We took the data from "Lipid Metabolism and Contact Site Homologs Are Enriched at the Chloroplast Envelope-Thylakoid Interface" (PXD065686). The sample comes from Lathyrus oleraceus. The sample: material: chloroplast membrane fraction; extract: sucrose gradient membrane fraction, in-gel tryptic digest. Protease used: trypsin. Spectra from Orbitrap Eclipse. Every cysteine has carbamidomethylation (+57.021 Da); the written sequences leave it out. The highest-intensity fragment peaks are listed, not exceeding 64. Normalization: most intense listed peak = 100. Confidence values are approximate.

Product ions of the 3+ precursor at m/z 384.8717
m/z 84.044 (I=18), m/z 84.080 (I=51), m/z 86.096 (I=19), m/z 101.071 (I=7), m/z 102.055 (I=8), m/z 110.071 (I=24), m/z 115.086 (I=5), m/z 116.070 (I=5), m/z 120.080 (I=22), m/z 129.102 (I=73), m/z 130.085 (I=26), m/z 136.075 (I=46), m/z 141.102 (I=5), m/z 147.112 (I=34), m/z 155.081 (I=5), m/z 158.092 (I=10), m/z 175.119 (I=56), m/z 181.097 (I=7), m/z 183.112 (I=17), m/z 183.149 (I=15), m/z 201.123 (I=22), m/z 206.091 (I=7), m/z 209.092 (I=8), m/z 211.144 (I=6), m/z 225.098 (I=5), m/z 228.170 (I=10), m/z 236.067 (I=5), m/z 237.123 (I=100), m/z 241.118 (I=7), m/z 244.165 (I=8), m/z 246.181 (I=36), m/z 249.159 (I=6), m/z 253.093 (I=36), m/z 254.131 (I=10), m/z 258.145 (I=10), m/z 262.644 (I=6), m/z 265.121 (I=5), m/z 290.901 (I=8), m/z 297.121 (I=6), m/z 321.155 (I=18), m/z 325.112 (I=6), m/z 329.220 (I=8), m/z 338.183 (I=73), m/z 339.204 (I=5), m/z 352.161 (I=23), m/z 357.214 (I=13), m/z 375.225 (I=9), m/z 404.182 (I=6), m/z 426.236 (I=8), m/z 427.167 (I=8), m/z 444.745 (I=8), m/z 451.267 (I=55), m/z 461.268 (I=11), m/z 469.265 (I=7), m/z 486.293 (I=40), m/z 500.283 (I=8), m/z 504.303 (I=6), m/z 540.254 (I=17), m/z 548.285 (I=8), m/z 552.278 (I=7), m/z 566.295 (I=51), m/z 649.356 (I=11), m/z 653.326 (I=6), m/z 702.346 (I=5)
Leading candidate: KVTNGSDLYR
Assignment confidence: almost certain
Mods: none | Formula: C49H81N15O17 | Monoisotopic mass: 1151.5935 Da | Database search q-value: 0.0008
Assigned peaks:
ion	m/z
y1	175.119
y2	338.183
y3	451.267
y4	566.295
y5	653.326
b2	228.170
b3	329.220
b5	500.283
b7	702.346
y1-NH3	158.092
y2-NH3	321.155
y4-H2O	548.285
y7-NH3^2	404.182
b2-NH3	211.144
b4-NH3	426.236
imm(K-NH3)	84.080
imm(L/I)	86.096
imm(Y)	136.075